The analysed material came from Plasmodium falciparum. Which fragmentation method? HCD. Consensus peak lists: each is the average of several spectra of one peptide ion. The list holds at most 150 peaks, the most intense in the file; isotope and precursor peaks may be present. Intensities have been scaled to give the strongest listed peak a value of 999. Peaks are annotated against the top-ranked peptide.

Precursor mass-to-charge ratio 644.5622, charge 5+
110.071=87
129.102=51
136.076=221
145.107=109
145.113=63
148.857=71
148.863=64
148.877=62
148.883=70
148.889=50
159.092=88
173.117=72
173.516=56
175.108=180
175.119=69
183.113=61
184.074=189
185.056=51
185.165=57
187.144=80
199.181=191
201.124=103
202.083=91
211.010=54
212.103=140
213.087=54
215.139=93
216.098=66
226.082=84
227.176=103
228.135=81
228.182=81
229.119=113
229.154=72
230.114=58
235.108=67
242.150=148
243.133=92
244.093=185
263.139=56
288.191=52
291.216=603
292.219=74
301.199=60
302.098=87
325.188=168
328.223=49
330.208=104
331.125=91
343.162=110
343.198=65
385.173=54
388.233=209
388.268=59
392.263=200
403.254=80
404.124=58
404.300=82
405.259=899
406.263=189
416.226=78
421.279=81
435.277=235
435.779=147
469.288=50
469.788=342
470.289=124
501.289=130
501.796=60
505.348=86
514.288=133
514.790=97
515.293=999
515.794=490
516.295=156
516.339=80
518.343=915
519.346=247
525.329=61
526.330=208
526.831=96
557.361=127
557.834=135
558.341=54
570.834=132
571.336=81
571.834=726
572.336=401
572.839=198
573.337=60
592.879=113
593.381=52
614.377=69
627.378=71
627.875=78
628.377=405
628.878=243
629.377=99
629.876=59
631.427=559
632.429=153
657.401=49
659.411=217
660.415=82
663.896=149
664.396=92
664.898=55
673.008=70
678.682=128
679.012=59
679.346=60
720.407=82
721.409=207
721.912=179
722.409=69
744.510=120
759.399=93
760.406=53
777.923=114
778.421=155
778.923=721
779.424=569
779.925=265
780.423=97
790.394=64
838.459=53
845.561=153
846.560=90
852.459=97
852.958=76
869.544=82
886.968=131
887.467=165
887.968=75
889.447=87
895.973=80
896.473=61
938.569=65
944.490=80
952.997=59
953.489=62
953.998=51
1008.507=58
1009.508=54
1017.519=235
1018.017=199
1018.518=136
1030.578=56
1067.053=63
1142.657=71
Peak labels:
y1: 291.216
y2: 405.259
y3: 518.343
y4: 631.427
y5: 744.510
y6: 845.561
b3: 659.411
b3^2+: 330.208
b5: 869.544
b5^2+: 435.277
b6^2+: 515.293
b7: 1142.657
b7^2+: 571.834
b8^2+: 628.377
b9^2+: 663.896
b10^2+: 721.409
b11^2+: 778.923
b12^2+: 852.459
b13^2+: 895.973
b14^2+: 952.997
b15^2+: 1017.519
b16^2+: 1067.053
y2-NH3: 388.233
b13-H2O^2+: 886.968
b13-NH3^2+: 887.467
b14-NH3^2+: 944.490
b15-H2O^2+: 1008.507
internal SN-H2O: 184.074
internal TL-CO: 187.144
internal II-CO: 199.181
internal EV-CO: 201.124
internal SN: 202.083
internal QT-H2O: 212.103
internal TL: 215.139
internal NE-CO: 216.098
internal NE-H2O: 226.082
internal II: 227.176
internal IN: 228.135
internal EV: 229.119
internal QT: 230.114
internal FS: 235.108
internal LQ: 242.150
internal NE: 244.093
internal ADD: 302.098
internal LQT-H2O: 325.188
internal TLI: 328.223
internal SNE: 331.125
internal NEV: 343.162
internal LQT: 343.198
intact tag: 145.107
y1 isotope: 292.219
y2 isotope: 406.263
b5^2+ isotope: 435.779
b6^2+ isotope: 515.794
b6^2+ 2nd isotope: 516.295
y3 isotope: 519.346
b7^2+ isotope: 572.336
b7^2+ 2nd isotope: 572.839
b7^2+ 3rd isotope: 573.337
b8^2+ isotope: 628.878
b8^2+ 2nd isotope: 629.377
b8^2+ 3rd isotope: 629.876
y4 isotope: 632.429
b3 isotope: 660.415
b9^2+ isotope: 664.396
b9^2+ 2nd isotope: 664.898
b10^2+ isotope: 721.912
b10^2+ 2nd isotope: 722.409
b11^2+ isotope: 779.424
b11^2+ 2nd isotope: 779.925
b11^2+ 3rd isotope: 780.423
y6 isotope: 846.560
b12^2+ isotope: 852.958
b13-NH3^2+ isotope: 887.968
b13^2+ isotope: 896.473
b14^2+ isotope: 953.489
b14^2+ 2nd isotope: 953.998
b15^2+ isotope: 1018.017
b15^2+ 2nd isotope: 1018.518
What it could be:
  [iTRAQ4plex]-NK[iTRAQ4plex]QPLC[Carbamidomethyl]IIADDFSNEVLQTLIINK[iTRAQ4plex], 0.99
Modifications: an iTRAQ 4-plex tag on the N-terminus, an iTRAQ 4-plex tag on K2, carbamidomethylation on C6 and an iTRAQ 4-plex tag on K24 | Chemical formula: C135[13C]9H240N35[15N]3O42S | Calculated monoisotopic mass: 3217.7746 Da | Share of listed intensity explained: 71% | Backbone bonds with an ion: 19 of 23 | Order not shown by the fragments: N1-Q3, P4-L5, L17-Q18